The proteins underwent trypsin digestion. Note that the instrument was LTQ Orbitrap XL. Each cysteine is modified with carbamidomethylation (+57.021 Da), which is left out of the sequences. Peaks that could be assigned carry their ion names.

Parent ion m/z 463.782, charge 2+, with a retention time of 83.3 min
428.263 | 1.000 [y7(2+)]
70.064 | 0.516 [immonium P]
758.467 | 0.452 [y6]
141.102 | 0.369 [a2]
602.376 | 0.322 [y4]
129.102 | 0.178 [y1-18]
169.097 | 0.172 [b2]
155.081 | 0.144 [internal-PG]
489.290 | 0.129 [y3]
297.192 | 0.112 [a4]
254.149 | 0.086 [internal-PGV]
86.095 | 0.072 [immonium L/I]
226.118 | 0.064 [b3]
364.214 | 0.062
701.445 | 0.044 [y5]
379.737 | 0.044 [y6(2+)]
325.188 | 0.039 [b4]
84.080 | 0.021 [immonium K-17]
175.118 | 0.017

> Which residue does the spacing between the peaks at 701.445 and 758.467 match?
A difference of 57.022 is observed; it matches glycine (G), residue mass 57.021.

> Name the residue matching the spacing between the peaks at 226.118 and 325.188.
The gap comes to 99.070. The residue that fits is valine (V), residue mass 99.068.

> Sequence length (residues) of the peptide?
A total of 8 residues.

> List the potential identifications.
1. APGVIWRK, confident

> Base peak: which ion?
m/z 428.263 = y7(2+); the last 7 residues (PGVIWRK), charge 2+.